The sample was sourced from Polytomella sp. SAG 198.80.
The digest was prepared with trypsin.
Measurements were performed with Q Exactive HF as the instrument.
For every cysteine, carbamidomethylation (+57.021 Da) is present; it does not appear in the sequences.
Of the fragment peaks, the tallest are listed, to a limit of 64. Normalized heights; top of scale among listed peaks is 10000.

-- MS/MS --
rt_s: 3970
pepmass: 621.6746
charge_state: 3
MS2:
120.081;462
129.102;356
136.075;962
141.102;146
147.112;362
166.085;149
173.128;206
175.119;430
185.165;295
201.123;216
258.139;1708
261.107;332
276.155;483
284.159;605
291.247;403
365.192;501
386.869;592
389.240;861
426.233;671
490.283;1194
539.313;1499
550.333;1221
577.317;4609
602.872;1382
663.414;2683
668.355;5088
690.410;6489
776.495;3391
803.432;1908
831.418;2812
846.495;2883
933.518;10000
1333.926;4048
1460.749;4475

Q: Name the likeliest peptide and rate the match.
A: LPSIQEYVSGVISTLEK (0.98)

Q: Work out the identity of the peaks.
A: {"129.102": "y1-H2O", "136.075": "Y immonium", "147.112": "y1", "173.128": "internal SI-CO", "201.123": "internal SI", "276.155": "y2", "389.240": "y3", "426.233": "internal PSIQ", "490.283": "y4", "539.313": "b5", "577.317": "y5", "668.355": "b6", "690.410": "y6", "803.432": "a7", "831.418": "b7", "846.495": "y8", "933.518": "y9"}

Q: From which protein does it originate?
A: Uncharacterized protein (PPAR00522_LOCUS17192, A0A7S0VAJ5, Polytomella parva), residues 299 to 315.

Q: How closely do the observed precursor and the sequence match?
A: Calculated m/z: 621.6752; error: -0.9 ppm.

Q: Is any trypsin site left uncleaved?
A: None.

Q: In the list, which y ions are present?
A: y1, y2, y3, y4, y5, y6, y8 and y9.